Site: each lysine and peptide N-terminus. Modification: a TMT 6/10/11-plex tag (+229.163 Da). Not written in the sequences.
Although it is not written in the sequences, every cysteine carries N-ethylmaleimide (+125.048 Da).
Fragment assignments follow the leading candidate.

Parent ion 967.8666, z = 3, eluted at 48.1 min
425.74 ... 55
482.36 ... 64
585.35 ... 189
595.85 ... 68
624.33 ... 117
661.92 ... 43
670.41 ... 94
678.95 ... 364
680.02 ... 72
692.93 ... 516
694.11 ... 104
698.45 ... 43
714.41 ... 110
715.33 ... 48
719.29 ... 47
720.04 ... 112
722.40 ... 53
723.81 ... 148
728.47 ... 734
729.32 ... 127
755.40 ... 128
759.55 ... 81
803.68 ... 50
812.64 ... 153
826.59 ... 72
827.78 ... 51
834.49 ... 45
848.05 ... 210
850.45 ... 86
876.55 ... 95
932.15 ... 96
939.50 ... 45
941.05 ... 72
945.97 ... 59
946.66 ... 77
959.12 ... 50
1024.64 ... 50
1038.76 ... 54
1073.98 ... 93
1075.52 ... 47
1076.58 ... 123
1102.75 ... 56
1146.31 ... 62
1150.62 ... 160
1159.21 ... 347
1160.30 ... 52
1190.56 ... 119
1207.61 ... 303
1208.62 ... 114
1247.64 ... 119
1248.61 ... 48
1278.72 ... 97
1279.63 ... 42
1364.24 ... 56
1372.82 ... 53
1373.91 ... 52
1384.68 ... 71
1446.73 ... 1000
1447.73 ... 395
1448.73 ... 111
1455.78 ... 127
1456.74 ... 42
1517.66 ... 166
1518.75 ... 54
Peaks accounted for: 585.35: y5 | 698.45: y6 | 755.40: y7 | 939.50: y9 | 1150.62: y11 | 1207.61: y12 | 1278.72: y13 | 1446.73: y15 | 723.81: y15^2 | 1517.66: y16 | 759.55: y16^2 | 722.40: b5 | 850.45: b6 | 425.74: b6^2 | 482.36: b7^2 | 1076.58: b8 | 595.85: b9^2 | 1247.64: b10 | 624.33: b10^2 | 1384.68: b11 | 1455.78: b12 | 728.47: b12^2 | 812.64: b14^2 | 876.55: b16^2 | 1038.76: b19^2 | 1073.98: b20^2 | 1102.75: b21^2 | 1159.21: b22^2 | 1364.24: b26^2 | 692.93: b11^2 or b19^3 | 1190.56: b9 or y12-17 | 1208.62: y12+i | 1248.61: b10+i | 1279.63: y13+i | 1447.73: y15+i | 1456.74: b12+i | 1518.75: y16+i
Best candidate: GQHGIQLLNGHAPAAGPNLAGLPQANR (secure, 99%)
Monoisotopic mass: 2900.5684 Da
Precursor error: +3.3 ppm
Share of listed intensity explained: 73%
Protein: Ubiquitin-conjugating enzyme E2 J2 (Ube2j2, Q6P073)
Species: Mus musculus
Measured neutral mass: 2900.578 Da
Residues the ladder does not order: G1-I5, P13-A14, P17-N18, P23-N26

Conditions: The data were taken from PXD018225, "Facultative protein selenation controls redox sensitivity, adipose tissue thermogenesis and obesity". Derived from Mus musculus. The peptides come from proteins digested with trypsin. The fragmentation method was CID, and the measurements were made on LTQ Orbitrap Velos. Fragments were measured at unit resolution, so match them within 0.5 m/z.